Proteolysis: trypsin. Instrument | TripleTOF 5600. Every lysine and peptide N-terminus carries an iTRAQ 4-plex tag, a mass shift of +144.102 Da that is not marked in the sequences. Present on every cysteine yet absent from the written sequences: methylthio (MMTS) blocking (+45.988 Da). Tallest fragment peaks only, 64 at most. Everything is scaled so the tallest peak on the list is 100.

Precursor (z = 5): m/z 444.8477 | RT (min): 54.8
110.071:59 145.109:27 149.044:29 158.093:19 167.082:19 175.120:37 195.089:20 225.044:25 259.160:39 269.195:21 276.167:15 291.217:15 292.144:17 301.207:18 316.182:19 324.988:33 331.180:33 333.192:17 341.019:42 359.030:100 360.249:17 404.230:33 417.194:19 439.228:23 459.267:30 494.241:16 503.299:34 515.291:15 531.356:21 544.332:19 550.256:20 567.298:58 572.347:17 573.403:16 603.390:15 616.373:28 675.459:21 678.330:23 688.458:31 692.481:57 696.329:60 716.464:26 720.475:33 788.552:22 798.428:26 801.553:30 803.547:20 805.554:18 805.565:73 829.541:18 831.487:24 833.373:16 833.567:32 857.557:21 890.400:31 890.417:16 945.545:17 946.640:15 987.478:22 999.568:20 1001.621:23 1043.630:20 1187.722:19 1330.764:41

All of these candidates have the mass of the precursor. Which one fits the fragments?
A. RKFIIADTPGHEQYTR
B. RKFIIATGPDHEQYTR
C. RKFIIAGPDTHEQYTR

Answer: A (RKFIIADTPGHEQYTR). Matching b and y ions: 14 for A, 11 for B and 11 for C.

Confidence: near certain, 99%
Identified fragments:
  805.57 a4
  696.33 y5
  110.07 immonium H
  567.30 y4
  692.48 a3
  175.12 y1
  720.48 b3
  833.57 b4
  145.11 cleaved tag
  439.23 y3
  678.33 y5-H2O
  987.48 y8
  550.26 y4-NH3
  417.19 y6 2+
  158.09 y1-NH3
  301.21 b1
  494.24 y8 2+
  573.40 b2
  890.42 y7
  276.17 y2
  946.64 b5